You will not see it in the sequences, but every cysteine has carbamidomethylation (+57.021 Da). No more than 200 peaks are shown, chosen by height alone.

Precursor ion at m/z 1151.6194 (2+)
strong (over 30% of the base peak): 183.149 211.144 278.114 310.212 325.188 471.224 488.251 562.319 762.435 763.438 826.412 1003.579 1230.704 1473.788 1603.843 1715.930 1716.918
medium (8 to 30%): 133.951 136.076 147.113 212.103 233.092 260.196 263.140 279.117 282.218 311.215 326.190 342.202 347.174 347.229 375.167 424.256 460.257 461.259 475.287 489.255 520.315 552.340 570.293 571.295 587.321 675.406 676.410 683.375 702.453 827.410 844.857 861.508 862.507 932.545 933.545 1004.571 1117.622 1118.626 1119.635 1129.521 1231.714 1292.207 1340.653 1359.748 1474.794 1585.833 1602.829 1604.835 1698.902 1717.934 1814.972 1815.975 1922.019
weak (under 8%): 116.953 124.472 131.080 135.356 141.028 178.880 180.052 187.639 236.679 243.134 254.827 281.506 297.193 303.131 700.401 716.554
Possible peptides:
  YNPLVLENELNAAVSLSGASLK 99%
Formula: C102H168N26O34
Precursor error: +1.1 ppm
Intensity explained: 80%
Bonds covered: 19 of 21
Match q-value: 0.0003
Precursor neutral mass: 2301.224 Da
Peak assignments: y1 +K (147.11); y2 +L (260.20); y3 +S (347.23); y5 +GA (475.29); y6 +S (562.32); y7 +L (675.41); y8 +S (762.44); y9 +V (861.51); y10 +A (932.55); y11 +A (1003.58); y12 +N (1117.62); y13 +L (1230.70); y14 +E (1359.75); y15 +N (1473.79); y16 +E (1602.83); y17 +L (1715.93); y18 +V (1814.97); b2 +YN (278.11); b3 +P (375.17); b4 +L (488.25); b5 +V (587.32); b6 +L (700.40); y17-NH3 (1698.90); b4-NH3 (471.22); b5-NH3 (570.29); b6-NH3 (683.38); a3 (347.17); a4 (460.26); int(PL-CO) (183.15); int(PL) (211.14); int(NP) (212.10); int(LE) (243.13); int(SGAS) (303.13); int(PLV) (310.21); int(NPL) (325.19); int(VLE) (342.20); int(NPLV) (424.26); int(PLVLE) (552.34); imm Y (136.08); b2 iso1 (279.12); int(PLV) iso1 (311.22); int(NPL) iso1 (326.19); a4 iso1 (461.26); b4 iso1 (489.26); b5-NH3 iso1 (571.30); y7 iso1 (676.41); y8 iso1 (763.44); y9 iso1 (862.51); y10 iso1 (933.55); y12 iso1 (1118.63); y12 iso2 (1119.64); y13 iso1 (1231.71); y15 iso1 (1474.79); y16 iso1 (1603.84); y16 iso2 (1604.84); y18 iso1 (1815.98)

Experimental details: The sample was digested using trypsin. Acquisition instrument: Q Exactive.